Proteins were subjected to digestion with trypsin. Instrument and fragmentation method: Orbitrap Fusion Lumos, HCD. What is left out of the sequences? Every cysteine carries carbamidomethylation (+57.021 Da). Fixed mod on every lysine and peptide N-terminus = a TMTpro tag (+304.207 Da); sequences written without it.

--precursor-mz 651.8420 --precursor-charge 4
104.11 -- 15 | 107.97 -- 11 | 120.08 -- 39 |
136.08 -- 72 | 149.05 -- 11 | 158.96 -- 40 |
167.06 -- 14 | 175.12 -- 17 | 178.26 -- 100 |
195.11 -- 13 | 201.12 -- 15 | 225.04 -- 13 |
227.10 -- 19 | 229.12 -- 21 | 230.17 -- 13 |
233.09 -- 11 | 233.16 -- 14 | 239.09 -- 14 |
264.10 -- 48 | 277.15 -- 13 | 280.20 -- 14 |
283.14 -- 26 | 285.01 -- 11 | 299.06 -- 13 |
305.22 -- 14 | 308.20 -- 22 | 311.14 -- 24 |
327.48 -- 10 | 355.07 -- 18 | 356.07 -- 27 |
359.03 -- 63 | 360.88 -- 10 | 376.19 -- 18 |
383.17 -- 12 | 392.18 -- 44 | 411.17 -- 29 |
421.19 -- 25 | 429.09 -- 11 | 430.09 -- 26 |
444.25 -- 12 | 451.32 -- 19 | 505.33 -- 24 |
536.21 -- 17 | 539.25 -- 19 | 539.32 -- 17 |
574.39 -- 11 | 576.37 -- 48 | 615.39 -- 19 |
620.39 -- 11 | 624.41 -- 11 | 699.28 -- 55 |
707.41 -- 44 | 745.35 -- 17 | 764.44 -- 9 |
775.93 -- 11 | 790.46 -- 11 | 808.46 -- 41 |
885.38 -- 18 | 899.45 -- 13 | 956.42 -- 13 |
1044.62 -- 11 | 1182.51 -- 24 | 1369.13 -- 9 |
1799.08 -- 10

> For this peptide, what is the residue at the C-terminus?
It is arginine (R).

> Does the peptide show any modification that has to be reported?
The answer is no.

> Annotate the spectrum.
ion	m/z
y1 +R	175.12
y3 +MD	421.19
y4 +D	536.21
y5 +Y	699.28
y7 +SV	885.38
y8 +A	956.42
y10 +PE	1182.51
y13++ +PPL	745.35
b2 +SL	505.33
b3 +A	576.37
b4 +M	707.41
b5 +T	808.46
b5-H2O	790.46
PPL internal	308.20
PPLPPL internal	615.39
immonium Y	136.08
tag ion	305.22

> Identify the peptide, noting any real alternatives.
#1 SLAMTPPLPPLPEASVYDMDR [99%]